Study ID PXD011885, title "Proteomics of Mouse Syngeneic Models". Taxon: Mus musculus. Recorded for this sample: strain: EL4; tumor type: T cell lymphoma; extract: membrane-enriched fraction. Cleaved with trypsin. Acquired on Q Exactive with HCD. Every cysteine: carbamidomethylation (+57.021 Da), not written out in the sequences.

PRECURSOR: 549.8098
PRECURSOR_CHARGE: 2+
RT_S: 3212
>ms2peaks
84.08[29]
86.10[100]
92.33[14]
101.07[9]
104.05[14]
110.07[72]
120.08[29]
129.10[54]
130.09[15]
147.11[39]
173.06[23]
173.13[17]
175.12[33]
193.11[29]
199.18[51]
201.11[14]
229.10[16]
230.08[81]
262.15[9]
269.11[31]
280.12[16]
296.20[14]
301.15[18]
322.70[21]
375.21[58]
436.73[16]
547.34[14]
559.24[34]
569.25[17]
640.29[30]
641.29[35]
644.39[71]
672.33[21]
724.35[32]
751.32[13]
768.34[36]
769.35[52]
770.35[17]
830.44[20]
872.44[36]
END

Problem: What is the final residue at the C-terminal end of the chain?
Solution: R (arginine).

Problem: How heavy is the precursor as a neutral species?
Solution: By the relation M = (m/z − 1.00728) × 2, M is 1097.605 Da.

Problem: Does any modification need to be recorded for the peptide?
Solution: No modifications to list.

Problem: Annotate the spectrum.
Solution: [(86.10, "L/I immonium"), (110.07, "H immonium"), (175.12, "y1"), (199.18, "a2"), (280.12, "y4 2+"), (296.20, "b3-H2O"), (436.73, "y7 2+"), (559.24, "y4"), (672.33, "y5"), (872.44, "y7")]

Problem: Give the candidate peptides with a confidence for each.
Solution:
1) LISIIHSCR, 98%
Likely also present: DGGVQACFSR, charge 2, m/z 548.75; its peaks: b2 173.06, b3 230.08, y2 262.15, y4 569.25, y5 640.29, y6 768.34